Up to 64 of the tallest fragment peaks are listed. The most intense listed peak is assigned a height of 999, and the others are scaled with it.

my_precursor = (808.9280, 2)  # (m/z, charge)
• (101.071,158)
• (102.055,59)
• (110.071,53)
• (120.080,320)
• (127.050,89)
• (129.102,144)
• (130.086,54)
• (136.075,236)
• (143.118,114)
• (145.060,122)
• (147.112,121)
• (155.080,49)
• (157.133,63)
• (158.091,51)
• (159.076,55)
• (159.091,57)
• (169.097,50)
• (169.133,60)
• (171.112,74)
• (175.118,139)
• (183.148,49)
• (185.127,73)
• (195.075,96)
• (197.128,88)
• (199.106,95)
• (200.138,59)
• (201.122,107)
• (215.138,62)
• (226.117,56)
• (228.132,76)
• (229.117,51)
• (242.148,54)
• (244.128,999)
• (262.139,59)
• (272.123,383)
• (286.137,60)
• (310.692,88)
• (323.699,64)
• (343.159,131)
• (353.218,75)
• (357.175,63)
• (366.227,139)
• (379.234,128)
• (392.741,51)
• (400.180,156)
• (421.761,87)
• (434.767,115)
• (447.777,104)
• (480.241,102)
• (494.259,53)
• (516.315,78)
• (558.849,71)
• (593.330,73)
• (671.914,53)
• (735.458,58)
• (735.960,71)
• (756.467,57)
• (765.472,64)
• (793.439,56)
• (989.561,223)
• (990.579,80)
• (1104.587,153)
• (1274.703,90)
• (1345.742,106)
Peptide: [Carbamidomethyl]-DVAGIDPVSLIAFDK (moderate)
Observed mass: 1615.841 Da
What each peak is:
• (101.071,158) <?>
• (102.055,59) <?>
• (110.071,53) <?>
• (120.080,320) <F immonium>
• (127.050,89) <?>
• (129.102,144) <y1-H2O>
• (130.086,54) <y1-NH3>
• (136.075,236) <?>
• (143.118,114) <VA-CO internal>
• (145.060,122) <a1>
• (147.112,121) <y1>
• (155.080,49) <?>
• (157.133,63) <IA-CO internal>
• (158.091,51) <?>
• (159.076,55) <?>
• (159.091,57) <?>
• (169.097,50) <?>
• (169.133,60) <PV-CO internal>
• (171.112,74) <VA internal>
• (175.118,139) <?>
• (183.148,49) <?>
• (185.127,73) <IA internal>
• (195.075,96) <?>
• (197.128,88) <PV internal>
• (199.106,95) <?>
• (200.138,59) <?>
• (201.122,107) <SL internal>
• (215.138,62) <?>
• (226.117,56) <?>
• (228.132,76) <VAG internal>
• (229.117,51) <ID internal>
• (242.148,54) <AGI internal>
• (244.128,999) <a2>
• (262.139,59) <y2>
• (272.123,383) <b2>
• (286.137,60) <GID internal>
• (310.692,88) <?>
• (323.699,64) <?>
• (343.159,131) <b3>
• (353.218,75) <?>
• (357.175,63) <AGID internal>
• (366.227,139) <?>
• (379.234,128) <?>
• (392.741,51) <?>
• (400.180,156) <b4>
• (421.761,87) <?>
• (434.767,115) <?>
• (447.777,104) <?>
• (480.241,102) <y4>
• (494.259,53) <?>
• (516.315,78) <?>
• (558.849,71) <?>
• (593.330,73) <y5>
• (671.914,53) <?>
• (735.458,58) <?>
• (735.960,71) <?>
• (756.467,57) <?>
• (765.472,64) <?>
• (793.439,56) <y7>
• (989.561,223) <y9>
• (990.579,80) <?>
• (1104.587,153) <y10>
• (1274.703,90) <y12>
• (1345.742,106) <y13>

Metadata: Cleaved with trypsin. Acquired on Q Exactive HF with HCD.